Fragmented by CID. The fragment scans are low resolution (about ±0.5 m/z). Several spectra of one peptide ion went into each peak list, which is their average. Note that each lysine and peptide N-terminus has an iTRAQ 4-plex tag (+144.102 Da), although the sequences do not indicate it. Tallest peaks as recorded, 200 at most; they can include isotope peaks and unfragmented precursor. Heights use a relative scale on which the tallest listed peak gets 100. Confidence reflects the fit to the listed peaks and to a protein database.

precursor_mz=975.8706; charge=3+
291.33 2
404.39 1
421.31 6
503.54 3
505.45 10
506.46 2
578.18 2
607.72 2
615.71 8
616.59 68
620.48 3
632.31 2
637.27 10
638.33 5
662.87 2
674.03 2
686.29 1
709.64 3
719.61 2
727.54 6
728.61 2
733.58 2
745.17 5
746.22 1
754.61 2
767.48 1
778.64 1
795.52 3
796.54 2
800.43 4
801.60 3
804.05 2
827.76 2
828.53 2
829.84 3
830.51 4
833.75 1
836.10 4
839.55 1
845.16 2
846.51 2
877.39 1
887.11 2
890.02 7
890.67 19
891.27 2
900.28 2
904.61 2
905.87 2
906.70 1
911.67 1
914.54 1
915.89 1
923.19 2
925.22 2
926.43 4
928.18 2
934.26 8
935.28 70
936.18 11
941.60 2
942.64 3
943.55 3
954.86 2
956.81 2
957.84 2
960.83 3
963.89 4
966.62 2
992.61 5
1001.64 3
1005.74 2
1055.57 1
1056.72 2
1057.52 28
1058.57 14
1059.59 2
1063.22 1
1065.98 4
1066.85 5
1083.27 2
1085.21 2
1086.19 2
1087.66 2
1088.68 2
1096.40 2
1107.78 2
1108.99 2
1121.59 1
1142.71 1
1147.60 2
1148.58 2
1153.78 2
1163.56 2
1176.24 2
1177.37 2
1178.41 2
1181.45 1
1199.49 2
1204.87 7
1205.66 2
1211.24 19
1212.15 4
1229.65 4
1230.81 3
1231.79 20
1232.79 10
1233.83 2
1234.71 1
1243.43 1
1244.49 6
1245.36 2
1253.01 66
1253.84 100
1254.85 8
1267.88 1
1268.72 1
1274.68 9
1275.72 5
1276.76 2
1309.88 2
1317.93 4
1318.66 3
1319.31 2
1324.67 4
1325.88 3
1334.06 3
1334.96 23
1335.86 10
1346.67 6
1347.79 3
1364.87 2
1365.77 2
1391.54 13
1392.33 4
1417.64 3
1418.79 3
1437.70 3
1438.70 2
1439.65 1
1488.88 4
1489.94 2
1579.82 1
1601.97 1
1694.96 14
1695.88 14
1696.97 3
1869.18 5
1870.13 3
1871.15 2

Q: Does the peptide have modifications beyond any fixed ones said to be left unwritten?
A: Modifications to report: none.

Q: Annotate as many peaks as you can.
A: 291.33 = y1; 505.45 = y3; 620.48 = y4; 733.58 = y5; 1231.79 = y8; 616.59 = y8++; 1346.67 = y9; 1488.88 = y11; 745.17 = y11++; 1869.18 = y15; 935.28 = y15++; 992.61 = y16++; 1176.24 = y19++; 1204.87 = y20++; 1334.96 = y22++; 421.31 = b2; 795.52 = b6; 942.64 = b7; 1057.52 = b8; 1324.67 = b11; 662.87 = b11++; 1437.70 = b12; 719.61 = b12++; 1694.96 = b15; 1211.24 = b20++; 1253.01 = y21++ or b21-H2O++; 506.46 = y3 isotope; 796.54 = b6 isotope; 1058.57 = b8 isotope; 1232.79 = y8 isotope; 1347.79 = y9 isotope; 1438.70 = b12 isotope; 1489.94 = y11 isotope; 1695.88 = b15 isotope; 1870.13 = y15 isotope

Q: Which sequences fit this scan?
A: IYPGGYFDPLGLAADPEKLDTLK
Reliability: 99%

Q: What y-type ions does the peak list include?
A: y1, y3, y4, y5, y8, y9, y11, y15, y16, y19, y20 and y22.